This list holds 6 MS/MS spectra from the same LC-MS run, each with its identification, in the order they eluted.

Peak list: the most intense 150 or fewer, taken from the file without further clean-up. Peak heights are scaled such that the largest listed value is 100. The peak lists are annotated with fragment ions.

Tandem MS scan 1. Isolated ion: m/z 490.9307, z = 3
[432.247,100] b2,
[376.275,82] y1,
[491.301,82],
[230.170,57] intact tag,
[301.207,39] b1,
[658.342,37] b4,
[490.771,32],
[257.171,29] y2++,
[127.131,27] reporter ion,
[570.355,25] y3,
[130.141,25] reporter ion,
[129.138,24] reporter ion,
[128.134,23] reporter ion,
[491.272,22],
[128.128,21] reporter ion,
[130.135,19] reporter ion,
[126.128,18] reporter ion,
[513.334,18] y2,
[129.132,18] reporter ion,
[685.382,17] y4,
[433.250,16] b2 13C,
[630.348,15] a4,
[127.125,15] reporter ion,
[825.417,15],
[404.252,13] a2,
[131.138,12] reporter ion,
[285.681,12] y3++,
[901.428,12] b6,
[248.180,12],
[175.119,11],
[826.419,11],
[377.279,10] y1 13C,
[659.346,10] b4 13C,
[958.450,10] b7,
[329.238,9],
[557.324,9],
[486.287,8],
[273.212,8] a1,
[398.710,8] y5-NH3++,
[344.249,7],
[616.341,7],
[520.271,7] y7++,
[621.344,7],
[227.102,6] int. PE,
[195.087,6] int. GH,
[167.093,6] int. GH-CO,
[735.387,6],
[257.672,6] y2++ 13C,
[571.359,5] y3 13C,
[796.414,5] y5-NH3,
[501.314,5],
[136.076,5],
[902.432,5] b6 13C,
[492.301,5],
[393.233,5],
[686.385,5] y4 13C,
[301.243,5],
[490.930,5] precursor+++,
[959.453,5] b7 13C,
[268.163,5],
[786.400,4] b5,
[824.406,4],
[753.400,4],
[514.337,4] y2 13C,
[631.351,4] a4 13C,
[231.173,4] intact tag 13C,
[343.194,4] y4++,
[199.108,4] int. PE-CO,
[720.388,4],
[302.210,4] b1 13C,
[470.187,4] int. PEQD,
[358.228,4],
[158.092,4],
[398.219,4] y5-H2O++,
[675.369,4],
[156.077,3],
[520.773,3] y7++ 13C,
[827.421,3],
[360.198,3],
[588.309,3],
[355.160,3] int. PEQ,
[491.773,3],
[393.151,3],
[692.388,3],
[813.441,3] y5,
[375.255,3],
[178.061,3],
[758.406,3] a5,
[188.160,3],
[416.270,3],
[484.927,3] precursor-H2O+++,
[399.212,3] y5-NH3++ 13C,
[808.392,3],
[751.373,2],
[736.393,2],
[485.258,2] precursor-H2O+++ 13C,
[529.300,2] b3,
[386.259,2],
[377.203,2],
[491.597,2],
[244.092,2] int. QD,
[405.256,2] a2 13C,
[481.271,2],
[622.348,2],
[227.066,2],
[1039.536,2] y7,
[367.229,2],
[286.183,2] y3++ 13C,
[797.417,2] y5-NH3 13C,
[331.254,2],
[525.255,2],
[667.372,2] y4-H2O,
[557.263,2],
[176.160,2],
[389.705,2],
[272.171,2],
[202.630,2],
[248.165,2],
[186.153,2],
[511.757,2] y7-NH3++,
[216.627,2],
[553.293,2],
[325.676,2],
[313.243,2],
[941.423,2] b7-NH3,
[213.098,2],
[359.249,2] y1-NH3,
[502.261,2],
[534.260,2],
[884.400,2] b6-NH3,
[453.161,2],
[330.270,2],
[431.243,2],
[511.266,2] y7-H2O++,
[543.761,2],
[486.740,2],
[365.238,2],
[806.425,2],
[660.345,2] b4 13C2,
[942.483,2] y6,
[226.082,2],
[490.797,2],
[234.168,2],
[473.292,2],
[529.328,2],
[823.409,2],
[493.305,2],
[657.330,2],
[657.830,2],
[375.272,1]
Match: (+229.16)-AMPEQDGHK(+229.16) (0.99)
Modifications: a TMT 6/10/11-plex tag on the N-terminus and a TMT 6/10/11-plex tag on K9; Mass error: +0.0 ppm; Bond coverage: 8 of 8; Protein match: RE66124p (CG13657, Q8SZQ8); Residues: 82-90

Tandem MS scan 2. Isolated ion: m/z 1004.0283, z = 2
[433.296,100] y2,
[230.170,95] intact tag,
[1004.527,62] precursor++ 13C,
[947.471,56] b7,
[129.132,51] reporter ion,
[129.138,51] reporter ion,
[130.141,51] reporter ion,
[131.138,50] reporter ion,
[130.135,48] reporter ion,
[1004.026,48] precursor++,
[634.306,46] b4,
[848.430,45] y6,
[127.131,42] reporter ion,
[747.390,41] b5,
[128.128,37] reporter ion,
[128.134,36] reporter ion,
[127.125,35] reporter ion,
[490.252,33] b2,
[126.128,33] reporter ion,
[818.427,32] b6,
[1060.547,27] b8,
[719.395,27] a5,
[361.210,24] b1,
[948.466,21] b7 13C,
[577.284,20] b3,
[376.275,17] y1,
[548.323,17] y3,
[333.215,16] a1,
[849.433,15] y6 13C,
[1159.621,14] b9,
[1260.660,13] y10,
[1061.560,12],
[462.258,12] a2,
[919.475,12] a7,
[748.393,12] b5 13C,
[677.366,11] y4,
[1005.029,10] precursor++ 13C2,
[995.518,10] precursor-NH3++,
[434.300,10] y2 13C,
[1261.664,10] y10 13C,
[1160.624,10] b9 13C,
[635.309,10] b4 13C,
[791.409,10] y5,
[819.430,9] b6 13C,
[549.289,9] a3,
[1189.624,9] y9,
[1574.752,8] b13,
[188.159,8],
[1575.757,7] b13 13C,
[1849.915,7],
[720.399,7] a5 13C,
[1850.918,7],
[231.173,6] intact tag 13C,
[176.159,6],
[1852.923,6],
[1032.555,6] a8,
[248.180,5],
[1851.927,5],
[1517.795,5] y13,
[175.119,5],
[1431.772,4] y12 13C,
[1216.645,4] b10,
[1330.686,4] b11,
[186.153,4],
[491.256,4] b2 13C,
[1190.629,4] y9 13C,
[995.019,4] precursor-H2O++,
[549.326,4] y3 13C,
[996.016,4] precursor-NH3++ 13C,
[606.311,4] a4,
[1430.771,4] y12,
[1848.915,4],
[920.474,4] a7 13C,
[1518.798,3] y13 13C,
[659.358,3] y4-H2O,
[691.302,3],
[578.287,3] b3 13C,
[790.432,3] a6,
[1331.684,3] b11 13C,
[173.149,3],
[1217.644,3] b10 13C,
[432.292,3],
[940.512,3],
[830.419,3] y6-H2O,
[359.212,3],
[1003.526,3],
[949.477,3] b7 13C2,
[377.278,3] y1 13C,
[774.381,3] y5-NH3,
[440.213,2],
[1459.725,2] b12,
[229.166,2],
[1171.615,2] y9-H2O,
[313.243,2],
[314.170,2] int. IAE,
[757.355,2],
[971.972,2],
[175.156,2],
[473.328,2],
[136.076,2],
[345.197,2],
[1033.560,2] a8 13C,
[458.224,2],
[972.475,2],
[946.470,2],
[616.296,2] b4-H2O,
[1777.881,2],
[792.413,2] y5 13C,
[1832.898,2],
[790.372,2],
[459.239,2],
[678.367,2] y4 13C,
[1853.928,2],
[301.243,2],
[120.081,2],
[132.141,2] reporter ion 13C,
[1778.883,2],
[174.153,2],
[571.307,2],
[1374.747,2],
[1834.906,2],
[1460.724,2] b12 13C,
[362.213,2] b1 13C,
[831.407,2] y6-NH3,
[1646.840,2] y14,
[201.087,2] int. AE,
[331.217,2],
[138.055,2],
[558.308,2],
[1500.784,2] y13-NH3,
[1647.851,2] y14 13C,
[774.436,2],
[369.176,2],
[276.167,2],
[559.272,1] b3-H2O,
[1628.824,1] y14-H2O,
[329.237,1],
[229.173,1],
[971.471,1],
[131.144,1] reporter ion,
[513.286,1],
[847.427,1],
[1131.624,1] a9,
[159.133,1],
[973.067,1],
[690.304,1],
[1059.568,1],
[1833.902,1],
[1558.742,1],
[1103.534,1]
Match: (+229.16)-MESGIAEIVGNEDGK(+229.16) (0.99)
Modifications: a TMT 6/10/11-plex tag on the N-terminus and a TMT 6/10/11-plex tag on K15; Mass error: +1.2 ppm; Bond coverage: 14 of 14

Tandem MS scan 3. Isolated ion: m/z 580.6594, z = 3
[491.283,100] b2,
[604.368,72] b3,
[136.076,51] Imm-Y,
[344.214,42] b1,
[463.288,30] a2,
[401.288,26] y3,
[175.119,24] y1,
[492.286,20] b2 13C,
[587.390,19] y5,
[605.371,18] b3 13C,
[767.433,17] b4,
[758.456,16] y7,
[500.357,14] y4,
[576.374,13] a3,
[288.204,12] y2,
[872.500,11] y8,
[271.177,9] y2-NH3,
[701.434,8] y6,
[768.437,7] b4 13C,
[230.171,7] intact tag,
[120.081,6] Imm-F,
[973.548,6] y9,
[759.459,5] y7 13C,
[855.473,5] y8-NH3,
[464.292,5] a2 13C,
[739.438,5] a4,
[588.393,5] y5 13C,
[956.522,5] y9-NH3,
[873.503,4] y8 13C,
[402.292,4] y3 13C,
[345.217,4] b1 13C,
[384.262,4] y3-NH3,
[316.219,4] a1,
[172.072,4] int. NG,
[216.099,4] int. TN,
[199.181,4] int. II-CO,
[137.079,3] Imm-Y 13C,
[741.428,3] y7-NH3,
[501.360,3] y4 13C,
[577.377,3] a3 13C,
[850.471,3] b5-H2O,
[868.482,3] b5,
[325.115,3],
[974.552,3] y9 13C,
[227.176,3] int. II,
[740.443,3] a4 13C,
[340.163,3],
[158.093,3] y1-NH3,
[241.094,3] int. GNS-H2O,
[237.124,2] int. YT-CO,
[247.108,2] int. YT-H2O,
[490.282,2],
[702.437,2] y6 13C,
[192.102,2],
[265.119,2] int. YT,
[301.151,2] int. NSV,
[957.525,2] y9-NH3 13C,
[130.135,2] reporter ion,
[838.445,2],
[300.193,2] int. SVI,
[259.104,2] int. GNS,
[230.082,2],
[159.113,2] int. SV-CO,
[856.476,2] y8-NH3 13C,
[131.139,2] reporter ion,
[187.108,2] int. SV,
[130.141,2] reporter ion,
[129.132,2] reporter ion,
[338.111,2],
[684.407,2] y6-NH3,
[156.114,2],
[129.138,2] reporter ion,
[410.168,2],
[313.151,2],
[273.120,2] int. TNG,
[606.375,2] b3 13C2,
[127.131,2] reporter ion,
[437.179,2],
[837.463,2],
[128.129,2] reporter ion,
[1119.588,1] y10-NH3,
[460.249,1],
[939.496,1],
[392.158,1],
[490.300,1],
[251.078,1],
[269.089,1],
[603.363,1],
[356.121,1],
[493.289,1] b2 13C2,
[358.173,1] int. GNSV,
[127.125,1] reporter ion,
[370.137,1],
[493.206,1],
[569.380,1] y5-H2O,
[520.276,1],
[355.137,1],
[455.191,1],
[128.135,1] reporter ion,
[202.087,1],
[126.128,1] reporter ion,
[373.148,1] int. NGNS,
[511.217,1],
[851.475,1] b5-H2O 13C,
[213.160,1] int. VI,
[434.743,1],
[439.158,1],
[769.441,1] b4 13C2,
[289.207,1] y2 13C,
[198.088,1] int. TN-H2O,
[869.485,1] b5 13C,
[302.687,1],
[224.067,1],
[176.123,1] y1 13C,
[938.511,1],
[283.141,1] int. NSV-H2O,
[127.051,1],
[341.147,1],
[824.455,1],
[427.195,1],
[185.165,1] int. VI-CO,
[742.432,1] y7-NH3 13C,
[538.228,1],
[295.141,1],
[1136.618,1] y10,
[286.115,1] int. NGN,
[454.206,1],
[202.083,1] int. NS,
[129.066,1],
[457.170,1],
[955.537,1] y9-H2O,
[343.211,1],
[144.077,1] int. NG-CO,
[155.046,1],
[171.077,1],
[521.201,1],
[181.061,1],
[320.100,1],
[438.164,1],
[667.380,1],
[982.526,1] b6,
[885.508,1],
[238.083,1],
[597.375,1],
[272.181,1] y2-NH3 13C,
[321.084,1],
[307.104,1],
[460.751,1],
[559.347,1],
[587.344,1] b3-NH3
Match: (+229.16)-NFLYTNGNSVIIR (0.99)
Modifications: a TMT 6/10/11-plex tag on the N-terminus; Mass error: -0.3 ppm; Bond coverage: 12 of 12

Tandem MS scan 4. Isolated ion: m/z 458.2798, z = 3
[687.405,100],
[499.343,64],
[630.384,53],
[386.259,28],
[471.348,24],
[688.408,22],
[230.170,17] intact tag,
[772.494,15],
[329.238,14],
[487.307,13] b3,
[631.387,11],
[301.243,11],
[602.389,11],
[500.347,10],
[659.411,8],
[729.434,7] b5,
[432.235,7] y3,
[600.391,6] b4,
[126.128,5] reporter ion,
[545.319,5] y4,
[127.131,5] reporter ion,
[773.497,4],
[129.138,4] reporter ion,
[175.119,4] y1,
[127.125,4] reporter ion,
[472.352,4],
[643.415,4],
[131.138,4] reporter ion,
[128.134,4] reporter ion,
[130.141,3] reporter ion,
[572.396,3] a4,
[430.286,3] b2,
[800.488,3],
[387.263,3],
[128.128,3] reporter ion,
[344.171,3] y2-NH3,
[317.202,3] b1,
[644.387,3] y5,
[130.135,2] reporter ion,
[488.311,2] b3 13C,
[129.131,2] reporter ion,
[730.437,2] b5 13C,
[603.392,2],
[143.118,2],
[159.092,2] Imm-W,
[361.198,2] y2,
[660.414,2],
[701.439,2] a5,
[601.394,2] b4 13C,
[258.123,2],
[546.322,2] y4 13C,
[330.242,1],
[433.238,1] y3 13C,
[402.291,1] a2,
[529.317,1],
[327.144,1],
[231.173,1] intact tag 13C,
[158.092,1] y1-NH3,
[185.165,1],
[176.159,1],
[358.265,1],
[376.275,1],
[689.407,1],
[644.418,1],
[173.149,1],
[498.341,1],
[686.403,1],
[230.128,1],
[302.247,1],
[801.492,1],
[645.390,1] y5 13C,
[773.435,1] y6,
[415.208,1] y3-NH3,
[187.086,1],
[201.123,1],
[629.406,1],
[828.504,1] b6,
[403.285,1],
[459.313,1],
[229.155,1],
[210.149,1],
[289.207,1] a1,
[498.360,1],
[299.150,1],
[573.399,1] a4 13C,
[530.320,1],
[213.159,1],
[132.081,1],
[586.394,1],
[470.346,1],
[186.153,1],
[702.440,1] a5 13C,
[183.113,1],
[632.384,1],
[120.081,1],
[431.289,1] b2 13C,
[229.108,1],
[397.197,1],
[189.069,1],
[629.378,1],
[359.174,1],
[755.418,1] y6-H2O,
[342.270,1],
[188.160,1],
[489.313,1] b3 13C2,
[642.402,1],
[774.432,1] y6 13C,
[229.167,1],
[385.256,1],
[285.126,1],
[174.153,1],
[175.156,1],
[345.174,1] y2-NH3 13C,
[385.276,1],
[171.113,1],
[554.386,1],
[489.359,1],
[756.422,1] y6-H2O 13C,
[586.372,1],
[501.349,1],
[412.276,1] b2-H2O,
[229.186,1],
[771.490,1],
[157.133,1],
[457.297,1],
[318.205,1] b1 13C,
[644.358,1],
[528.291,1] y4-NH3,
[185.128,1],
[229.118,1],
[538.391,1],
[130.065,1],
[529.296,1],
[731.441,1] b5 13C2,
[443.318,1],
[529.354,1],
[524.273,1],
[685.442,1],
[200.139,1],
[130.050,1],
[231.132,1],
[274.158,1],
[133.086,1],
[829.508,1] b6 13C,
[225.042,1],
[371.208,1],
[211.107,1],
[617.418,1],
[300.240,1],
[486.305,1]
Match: (+229.16)-SLGLEVIAWR (0.90)
Modifications: a TMT 6/10/11-plex tag on the N-terminus; Mass error: +7.2 ppm; Bond coverage: 9 of 9; Protein match: Glutamate synthase [NADH] (Glts, M9NFH8); Residues: 184-193

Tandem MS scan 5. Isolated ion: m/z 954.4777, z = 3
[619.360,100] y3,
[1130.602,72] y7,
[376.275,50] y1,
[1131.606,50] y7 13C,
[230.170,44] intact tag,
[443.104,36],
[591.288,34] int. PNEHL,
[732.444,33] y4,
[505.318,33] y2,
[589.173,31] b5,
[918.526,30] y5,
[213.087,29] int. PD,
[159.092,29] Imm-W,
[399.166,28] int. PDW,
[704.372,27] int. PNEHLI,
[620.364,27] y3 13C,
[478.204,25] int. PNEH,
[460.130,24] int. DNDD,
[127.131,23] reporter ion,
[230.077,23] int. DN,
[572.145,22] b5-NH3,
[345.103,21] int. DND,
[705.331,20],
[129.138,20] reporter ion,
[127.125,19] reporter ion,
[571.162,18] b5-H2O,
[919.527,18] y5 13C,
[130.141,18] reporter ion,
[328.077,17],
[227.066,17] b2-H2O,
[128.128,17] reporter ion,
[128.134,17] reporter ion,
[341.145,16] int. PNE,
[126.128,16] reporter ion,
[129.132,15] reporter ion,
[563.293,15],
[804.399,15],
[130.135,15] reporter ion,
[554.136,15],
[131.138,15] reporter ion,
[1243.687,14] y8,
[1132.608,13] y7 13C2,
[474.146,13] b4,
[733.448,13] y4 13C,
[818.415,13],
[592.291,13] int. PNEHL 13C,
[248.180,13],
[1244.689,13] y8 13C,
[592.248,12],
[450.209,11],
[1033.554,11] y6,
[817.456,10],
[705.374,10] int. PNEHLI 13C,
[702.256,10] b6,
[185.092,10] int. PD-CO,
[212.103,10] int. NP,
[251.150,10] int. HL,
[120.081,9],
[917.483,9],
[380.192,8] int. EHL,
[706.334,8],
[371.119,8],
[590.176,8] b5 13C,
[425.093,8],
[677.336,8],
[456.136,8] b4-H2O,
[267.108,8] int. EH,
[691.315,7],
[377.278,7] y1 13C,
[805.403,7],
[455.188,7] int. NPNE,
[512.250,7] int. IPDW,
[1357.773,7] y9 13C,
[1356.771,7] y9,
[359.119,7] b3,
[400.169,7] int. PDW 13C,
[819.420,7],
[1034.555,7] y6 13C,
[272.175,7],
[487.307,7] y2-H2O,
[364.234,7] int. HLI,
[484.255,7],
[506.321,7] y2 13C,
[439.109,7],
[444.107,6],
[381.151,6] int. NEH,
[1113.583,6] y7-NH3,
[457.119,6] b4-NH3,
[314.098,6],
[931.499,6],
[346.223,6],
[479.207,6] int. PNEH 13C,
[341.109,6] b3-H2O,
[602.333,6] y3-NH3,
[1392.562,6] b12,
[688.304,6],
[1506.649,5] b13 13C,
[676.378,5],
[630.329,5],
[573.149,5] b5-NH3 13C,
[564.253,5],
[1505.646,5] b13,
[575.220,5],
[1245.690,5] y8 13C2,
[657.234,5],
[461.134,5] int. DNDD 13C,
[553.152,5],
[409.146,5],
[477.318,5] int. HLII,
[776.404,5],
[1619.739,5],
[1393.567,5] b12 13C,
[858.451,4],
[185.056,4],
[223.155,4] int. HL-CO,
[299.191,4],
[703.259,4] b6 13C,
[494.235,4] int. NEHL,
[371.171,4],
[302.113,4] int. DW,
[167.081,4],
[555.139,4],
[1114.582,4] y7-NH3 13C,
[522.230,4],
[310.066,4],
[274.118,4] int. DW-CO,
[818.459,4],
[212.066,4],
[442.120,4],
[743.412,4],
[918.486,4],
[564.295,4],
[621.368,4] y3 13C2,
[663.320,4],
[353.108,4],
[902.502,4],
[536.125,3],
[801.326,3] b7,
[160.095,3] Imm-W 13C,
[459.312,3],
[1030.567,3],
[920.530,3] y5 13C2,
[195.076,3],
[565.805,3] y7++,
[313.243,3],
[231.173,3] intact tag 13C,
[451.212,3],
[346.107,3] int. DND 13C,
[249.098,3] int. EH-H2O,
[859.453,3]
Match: (+42.01)-SDNDDIVNPNEHLIIPDWINEK(+229.16) (0.99)
Modifications: acetylation on the N-terminus and a TMT 6/10/11-plex tag on K22; Mass error: +1.1 ppm; Bond coverage: 15 of 21

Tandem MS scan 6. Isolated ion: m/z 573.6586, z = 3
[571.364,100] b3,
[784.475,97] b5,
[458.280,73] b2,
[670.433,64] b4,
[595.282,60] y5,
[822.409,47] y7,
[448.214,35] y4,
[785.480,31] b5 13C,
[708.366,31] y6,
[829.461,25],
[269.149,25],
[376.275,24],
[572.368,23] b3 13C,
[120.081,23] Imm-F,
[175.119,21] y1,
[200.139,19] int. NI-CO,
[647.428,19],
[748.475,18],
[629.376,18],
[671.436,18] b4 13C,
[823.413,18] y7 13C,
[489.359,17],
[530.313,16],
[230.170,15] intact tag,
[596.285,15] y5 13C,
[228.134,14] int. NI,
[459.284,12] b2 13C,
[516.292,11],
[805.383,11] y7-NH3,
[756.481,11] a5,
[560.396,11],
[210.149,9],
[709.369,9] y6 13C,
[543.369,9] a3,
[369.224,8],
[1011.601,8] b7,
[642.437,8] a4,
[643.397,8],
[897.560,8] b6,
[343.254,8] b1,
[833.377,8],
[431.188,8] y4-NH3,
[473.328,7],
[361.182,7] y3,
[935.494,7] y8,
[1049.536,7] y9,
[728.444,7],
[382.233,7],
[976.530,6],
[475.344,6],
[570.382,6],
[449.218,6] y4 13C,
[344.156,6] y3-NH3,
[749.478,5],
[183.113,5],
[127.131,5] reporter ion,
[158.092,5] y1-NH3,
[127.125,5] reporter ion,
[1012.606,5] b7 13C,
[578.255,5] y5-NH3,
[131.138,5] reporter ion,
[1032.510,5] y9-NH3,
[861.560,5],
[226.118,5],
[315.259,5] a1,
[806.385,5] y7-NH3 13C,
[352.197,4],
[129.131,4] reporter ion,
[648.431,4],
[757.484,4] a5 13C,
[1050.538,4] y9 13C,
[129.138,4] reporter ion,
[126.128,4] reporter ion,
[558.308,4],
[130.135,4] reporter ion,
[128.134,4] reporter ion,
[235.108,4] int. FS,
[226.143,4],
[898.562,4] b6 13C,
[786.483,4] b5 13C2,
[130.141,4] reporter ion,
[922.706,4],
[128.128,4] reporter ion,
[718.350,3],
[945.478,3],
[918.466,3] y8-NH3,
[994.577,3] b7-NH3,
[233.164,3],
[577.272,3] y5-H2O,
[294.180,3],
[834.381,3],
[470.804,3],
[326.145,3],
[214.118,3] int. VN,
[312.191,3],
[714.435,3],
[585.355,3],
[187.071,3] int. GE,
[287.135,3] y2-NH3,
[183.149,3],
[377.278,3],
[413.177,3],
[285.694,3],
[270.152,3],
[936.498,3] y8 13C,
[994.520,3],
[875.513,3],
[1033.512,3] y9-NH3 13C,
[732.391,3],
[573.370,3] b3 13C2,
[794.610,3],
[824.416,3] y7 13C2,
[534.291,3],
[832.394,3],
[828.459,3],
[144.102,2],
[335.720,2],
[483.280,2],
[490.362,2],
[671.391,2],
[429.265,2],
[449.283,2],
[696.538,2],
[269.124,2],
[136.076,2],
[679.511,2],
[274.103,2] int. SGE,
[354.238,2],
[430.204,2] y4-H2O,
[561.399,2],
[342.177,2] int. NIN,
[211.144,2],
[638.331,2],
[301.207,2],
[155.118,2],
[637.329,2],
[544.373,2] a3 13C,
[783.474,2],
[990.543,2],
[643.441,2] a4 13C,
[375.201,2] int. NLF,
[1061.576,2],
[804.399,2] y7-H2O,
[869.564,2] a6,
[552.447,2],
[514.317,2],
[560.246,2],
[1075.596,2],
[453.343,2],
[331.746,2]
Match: (+229.16)-IDLVNINLFSGER (0.99)
Modifications: a TMT 6/10/11-plex tag on the N-terminus; Mass error: -1.5 ppm; Bond coverage: 11 of 12; Protein match: Intermembrane lipid transfer protein Vps13D (Vps13D, Q9VU08); Residues: 1878-1890

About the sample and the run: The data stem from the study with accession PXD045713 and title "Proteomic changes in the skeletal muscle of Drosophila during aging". The sample was sourced from Drosophila melanogaster. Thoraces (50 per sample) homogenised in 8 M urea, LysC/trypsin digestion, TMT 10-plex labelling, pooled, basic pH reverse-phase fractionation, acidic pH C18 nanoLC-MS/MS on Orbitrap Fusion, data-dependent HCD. Recorded for this sample: run type: fraction series; strain: w1118; material: thorax (skeletal muscle), male; mixed conditions: age 1 week and 8 weeks; fraction: 8. Proteins were proteolysed with trypsin. Recorded with HCD fragmentation (instrument: Orbitrap Fusion).